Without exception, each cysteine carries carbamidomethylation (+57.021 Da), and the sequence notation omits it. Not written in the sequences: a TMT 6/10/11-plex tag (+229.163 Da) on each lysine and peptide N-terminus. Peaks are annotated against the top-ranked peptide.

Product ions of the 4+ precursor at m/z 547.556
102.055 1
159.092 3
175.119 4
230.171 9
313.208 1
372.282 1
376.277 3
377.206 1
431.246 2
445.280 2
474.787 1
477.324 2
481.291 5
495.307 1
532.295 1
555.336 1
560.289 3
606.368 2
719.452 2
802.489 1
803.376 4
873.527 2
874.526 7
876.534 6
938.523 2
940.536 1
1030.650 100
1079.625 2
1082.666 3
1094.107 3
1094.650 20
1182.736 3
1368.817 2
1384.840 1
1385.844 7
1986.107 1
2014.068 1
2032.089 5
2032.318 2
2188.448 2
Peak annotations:
| m/z | ion |
|---|---|
| 102.06 | immonium E |
| 159.09 | immonium W |
| 175.12 | y1 |
| 230.17 | tag ion |
| 431.25 | b3 |
| 532.30 | a4 |
| 560.29 | b4 |
| 803.38 | b6 |
| 1082.67 | y7-NH3 |
| 1094.11 | precursor++ |
| 1384.84 | y9 |
Interpretation: GSGEQDWVNRPKTVR
Match probability: 0.90
Molecular formula: C89[13C]8H157N27[15N]2O28; Theoretical neutral mass: 2186.1962 Da; Bond coverage: 4 of 14; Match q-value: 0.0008; Organism: Homo sapiens; Precursor neutral mass: 2186.195 Da

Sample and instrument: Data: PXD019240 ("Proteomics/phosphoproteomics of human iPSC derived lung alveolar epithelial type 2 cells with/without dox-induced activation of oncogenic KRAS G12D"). The sample analysed here came from Homo sapiens. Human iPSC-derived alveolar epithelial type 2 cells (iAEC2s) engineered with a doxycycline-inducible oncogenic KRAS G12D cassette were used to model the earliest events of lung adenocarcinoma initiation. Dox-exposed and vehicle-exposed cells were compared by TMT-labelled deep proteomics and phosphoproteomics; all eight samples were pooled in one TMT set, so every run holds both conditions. Peptides were produced with trypsin as the protease. Spectra from Q Exactive HF-X. Fragment m/z values are singly charged equivalents where a charge could be assigned, and as recorded otherwise.